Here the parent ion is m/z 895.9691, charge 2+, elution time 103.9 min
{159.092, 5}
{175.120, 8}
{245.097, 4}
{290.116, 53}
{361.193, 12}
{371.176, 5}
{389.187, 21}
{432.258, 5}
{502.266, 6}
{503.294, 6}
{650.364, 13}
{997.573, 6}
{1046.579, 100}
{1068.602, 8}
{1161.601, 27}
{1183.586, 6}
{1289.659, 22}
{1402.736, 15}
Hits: {"TGMVLQDPWLFAGSIR": "near certain"}
PTMs: none
Formula: C82H127N21O22S
Mass error: +2.9 ppm
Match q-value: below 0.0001
Neutral mass: 1789.924 Da
Residues the ladder does not order: T1-M3, P8-L10, G13-I15
Assignments: 175.120 is y1, 432.258 is y4, 503.294 is y5, 650.364 is y6, 1046.579 is y9, 1161.601 is y10, 1289.659 is y11, 1402.736 is y12, 290.116 is b3, 389.187 is b4, 502.266 is b5, 371.176 is b4-H2O, 361.193 is a4, 159.092 is W immonium

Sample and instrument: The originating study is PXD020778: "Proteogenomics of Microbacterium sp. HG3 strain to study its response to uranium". The sample originates from Microbacterium sp. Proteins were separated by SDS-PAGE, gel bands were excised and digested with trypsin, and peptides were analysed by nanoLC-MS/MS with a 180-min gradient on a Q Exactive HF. Recorded for this sample: strain: HG3. Peptides were produced with trypsin as the protease. For these measurements the instrument was Q Exactive HF.